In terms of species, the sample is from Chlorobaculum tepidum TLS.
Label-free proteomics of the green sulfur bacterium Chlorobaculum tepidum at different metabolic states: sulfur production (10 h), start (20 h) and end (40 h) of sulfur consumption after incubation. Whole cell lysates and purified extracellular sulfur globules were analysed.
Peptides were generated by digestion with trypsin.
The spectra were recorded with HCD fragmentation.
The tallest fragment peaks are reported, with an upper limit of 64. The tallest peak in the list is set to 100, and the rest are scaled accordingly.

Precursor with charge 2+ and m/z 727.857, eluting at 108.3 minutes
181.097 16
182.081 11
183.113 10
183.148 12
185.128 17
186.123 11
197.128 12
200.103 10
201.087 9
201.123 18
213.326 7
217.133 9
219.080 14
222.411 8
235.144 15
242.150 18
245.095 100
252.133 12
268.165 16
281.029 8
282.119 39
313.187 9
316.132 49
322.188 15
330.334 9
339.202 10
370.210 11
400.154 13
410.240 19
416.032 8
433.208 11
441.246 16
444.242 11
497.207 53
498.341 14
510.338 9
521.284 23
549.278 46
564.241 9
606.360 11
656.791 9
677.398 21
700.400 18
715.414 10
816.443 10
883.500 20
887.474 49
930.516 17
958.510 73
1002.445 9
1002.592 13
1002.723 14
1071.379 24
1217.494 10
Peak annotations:
y1 +Y	182.081
y3 +M[+15.9949]A	400.154
y4 +P	497.207
b3 +SGH	282.119
b6 +PGL	549.278
b9 +PLG	816.443
b10 +A	887.474
b10²⁺	444.242
b11 +A	958.510
y4-CH4SO	433.208
a6	521.284
a11	930.516
internal-GAA	200.103
internal-LGA	242.150
internal-PGL	268.165
internal-LGAA	313.187
internal-APM[+15.9949]	316.132
internal-PLGA	339.202
internal-PLGAA	410.240
Likeliest peptide: SGHPGLPLGAAPM[+15.9949]AY (confidence 99%)
Chemical formula: C65H99N17O19S; Share of listed intensity explained: 48%; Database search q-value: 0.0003; Observed mass: 1453.699 Da; Order taken from the database: S1-H3, P4-L6, P7-G9, M13-A14